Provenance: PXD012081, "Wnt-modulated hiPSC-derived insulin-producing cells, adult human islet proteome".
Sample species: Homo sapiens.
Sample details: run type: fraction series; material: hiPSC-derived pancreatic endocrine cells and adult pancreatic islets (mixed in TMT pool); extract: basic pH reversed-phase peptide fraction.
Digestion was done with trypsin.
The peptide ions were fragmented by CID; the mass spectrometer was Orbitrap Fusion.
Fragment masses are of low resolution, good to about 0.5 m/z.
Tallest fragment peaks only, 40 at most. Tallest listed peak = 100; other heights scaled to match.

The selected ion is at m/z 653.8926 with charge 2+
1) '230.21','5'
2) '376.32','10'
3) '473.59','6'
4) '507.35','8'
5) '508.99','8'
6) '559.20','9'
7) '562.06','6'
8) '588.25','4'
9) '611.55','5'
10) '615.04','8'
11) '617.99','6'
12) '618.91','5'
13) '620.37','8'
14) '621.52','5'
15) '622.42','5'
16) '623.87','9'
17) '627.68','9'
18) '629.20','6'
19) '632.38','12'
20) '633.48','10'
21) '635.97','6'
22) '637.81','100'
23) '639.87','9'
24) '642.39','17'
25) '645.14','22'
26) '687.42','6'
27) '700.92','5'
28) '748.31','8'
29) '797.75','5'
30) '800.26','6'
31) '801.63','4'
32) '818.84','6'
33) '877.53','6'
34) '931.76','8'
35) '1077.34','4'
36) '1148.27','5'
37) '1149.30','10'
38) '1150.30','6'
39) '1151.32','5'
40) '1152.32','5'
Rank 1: [TMT6plex]-SLEQLMK[TMT6plex], 0.45; or [TMT6plex]-SLEQIMK[TMT6plex], 0.45
The I/L forms fit the peaks equally well.
Fragment annotation for the leading candidate:
mz,ion
376.32,y1
507.35,y2
620.37,y3
748.31,y4
877.53,y5
559.20,b3
687.42,b4
931.76,b6
645.14,parent-H2O^2